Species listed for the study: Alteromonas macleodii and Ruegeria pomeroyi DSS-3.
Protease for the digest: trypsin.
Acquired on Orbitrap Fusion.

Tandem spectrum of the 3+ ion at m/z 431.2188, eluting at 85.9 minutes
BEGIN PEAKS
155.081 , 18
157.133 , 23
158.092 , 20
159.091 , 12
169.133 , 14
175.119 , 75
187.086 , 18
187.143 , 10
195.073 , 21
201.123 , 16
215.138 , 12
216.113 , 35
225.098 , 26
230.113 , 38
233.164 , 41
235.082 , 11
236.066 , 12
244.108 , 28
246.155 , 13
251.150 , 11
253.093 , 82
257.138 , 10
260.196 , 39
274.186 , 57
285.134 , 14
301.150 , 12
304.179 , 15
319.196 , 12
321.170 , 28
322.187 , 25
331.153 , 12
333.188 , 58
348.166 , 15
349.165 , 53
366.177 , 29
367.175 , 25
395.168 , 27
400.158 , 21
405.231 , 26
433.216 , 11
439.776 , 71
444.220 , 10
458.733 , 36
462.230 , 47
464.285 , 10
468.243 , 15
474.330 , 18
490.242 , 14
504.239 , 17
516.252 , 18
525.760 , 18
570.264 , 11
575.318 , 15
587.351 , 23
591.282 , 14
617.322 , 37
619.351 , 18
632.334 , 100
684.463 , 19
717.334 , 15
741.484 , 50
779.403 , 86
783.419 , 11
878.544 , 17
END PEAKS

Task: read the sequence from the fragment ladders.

With m/z 431.2188 and charge 3+, the precursor has a neutral mass of 1290.635 Da.

Beginning at water plus a proton (19.018), read the y ions from the C-terminus:
y1 175.119: +156.101 = R
y2 246.155: +71.036 = A
y3 333.188: +87.033 = S
y4 462.230: +129.042 = E
y5 575.318: +113.088 = L/I
y6 632.334: +57.016 = G
y7 779.403: +147.069 = F
Last y -> MH+ (whole peptide): 512.24 = a stretch of undetermined residues

That gives (512.24 Da)FGLESAR; these steps do not settle the rest. I and L are not distinguished.

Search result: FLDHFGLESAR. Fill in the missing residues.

512.24 = FLDH (calculated 512.238)
The whole peptide comes to 1290.636 Da, against 1290.635 measured.

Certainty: 99%
Peak identities:
ion	m/z
y1-NH3	158.092
y1	175.119
a2	233.164
y2	246.155
y3	333.188
internal LDH	366.177
internal DHF	400.158
y4-H2O	444.220
y8²⁺	458.733
y4	462.230
y9²⁺	516.252
y5	575.318
y6	632.334
b6	717.334
y7	779.403